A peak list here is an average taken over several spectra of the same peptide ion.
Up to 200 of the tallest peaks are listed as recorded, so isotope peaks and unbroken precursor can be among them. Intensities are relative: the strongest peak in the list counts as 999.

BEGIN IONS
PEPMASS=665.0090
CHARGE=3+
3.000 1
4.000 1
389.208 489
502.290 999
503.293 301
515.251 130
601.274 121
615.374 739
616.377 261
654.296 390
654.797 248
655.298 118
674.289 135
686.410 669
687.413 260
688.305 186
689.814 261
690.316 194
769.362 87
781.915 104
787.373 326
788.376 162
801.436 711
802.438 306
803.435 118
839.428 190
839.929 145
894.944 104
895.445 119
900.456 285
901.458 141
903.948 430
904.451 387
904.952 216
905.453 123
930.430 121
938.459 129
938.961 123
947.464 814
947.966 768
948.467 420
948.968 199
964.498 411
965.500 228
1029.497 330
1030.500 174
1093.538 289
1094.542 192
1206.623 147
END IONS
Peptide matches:
1. VSEDDKLIEYDALLVDR: near certain
Share of listed intensity explained: 97%
Source protein: Phosphoenolpyruvate carboxylase 1 (PEP1, P04711)
Protein's organism: Zea mays
Stretches of unproven order: D5-K6, V15-R17
Fragment assignments: 502.290 y4; 947.464 y16(2+); 947.966 y16(2+) 13C; 615.374 y5; 801.436 y7; 686.410 y6; 389.208 y3; 903.948 y15(2+); 948.467 y16(2+) 13C2; 964.498 y8; 654.296 b11(2+); 904.451 y15(2+) 13C; 1029.497 b9; 787.373 b7; 802.438 y7 13C; 503.293 y4 13C; 1093.538 y9; 900.456 b8; 616.377 y5 13C; 689.814 b12(2+); 687.413 y6 13C; 654.797 b11(2+) 13C; 965.500 y8 13C; 904.952 y15(2+) 13C2; 948.968 y16(2+) 13C3; 690.316 b12(2+) 13C; 1094.542 y9 13C; 839.428 y14(2+); 1030.500 b9 13C; 788.376 b7 13C; 1206.623 y10; 839.929 y14(2+) 13C; 901.458 b8 13C; 674.289 b6; 515.251 b9(2+); 938.459 y16-H2O(2+); 905.453 y15(2+) 13C3; 938.961 y16-H2O(2+) 13C; 895.445 y15-H2O(2+) 13C; 655.298 b11(2+) 13C2; 803.435 y7 13C2; 894.944 y15-H2O(2+); 781.915 y13(2+); 769.362 b7-H2O

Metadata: The material is from Zea mays. Tandem mass spectra were obtained by CID.